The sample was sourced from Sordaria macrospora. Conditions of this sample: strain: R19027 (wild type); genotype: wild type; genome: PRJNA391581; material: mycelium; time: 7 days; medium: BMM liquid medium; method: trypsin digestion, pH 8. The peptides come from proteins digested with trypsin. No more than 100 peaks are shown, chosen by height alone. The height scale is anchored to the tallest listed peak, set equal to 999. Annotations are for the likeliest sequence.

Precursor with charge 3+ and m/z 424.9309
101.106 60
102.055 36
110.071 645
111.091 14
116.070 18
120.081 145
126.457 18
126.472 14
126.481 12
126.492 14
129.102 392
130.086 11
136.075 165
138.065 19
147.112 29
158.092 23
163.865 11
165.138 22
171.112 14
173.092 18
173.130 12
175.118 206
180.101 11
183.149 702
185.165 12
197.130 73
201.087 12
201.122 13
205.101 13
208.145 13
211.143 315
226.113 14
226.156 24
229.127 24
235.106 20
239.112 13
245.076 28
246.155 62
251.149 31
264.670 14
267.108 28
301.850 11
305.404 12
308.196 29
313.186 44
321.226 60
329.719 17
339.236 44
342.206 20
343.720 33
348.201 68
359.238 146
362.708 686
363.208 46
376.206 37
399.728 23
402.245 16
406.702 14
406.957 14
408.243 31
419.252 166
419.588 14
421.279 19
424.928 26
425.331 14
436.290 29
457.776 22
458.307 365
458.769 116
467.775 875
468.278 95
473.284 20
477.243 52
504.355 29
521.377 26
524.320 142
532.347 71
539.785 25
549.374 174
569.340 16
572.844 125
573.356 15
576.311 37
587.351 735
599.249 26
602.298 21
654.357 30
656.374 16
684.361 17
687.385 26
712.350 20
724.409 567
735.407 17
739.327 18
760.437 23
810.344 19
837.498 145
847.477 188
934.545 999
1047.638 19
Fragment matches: 101.106 a1 | 102.055 imm E | 110.071 imm H | 158.092 y1-NH3 | 175.118 y1 | 183.149 internal-PL-CO | 208.145 b2-H2O | 211.143 internal-PL | 226.156 b2 | 229.127 y2-NH3 | 239.112 internal-HE-CO | 246.155 y2 | 251.149 internal-IH | 267.108 internal-HE | 308.196 internal-PLP | 321.226 b3-H2O | 339.236 b3 | 343.720 b6++ | 348.201 internal-PIH | 359.238 y3 | 362.708 y6++ | 363.208 y6++ isotope | 399.728 b7-NH3++ | 408.243 b7++ | 419.252 y7++ | 421.279 internal-PLPI | 424.928 precursor+++ | 436.290 b4 | 457.776 b8++ | 458.307 y4 | 458.769 y8-H2O++ | 467.775 y8++ | 468.278 y8++ isotope | 477.243 internal-PIHE | 521.377 a5 | 524.320 y9++ | 532.347 b5-NH3 | 549.374 b5 | 569.340 y5-H2O | 572.844 y10++ | 576.311 internal-PIHEV | 587.351 y5 | 687.385 internal-PLPIHE | 724.409 y6 | 837.498 y7 | 934.545 y8 | 1047.638 y9
Candidate: KPLPIHEVIAR
Probability correct: 99%
Modified residues: none
Formula: C59H101N17O14
Calculated monoisotopic mass: 1271.7714 Da
Error: -0.4 ppm
Explained intensity: 82%
Bonds covered: 10 of 10
Protein: methylcrotonoyl-CoA carboxylase (SMACR_05026, A0A8S9A7U3)
Location: 389-399
Measured neutral mass: 1271.771 Da